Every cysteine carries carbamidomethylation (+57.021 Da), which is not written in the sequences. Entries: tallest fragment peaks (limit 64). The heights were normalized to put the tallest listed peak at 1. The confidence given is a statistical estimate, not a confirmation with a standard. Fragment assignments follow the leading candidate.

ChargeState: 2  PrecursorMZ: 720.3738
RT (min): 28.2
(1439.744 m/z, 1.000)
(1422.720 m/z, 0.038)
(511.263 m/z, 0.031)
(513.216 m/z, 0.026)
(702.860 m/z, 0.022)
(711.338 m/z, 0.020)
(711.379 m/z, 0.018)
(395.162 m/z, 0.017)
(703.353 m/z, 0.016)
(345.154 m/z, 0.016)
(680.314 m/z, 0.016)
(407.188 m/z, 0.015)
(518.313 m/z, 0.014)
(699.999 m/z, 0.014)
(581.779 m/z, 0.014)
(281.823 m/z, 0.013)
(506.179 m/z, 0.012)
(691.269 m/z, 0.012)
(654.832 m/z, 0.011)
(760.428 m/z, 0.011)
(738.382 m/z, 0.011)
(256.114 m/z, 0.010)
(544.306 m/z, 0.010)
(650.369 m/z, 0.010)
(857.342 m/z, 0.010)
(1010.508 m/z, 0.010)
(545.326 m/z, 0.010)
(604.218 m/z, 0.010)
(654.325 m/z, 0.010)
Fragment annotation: 511.263 -> b9(2+) | 518.313 -> y4 | 680.314 -> b6 | 711.379 -> prec-H2O(2+) | 760.428 -> y6 | 1439.744 -> prec
Candidate: ERHAGELEVIMR, highly likely
Mods: none
Formula: C60H102N20O19S
Precursor error: -1.4 ppm
Intensity explained: 76%
Cleavages seen: 3 of 11
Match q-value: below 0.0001
Measured neutral mass: 1438.733 Da
Order taken from the database: E1-E6, L7-E8, I10-R12

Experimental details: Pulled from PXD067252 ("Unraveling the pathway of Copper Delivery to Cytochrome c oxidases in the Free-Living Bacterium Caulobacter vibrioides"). The sample material stems from Caulobacter vibrioides NA1000. Experimental condition: strain: NA1000; material: whole cells. Proteins were subjected to digestion with trypsin. The measurements were made on timsTOF Pro.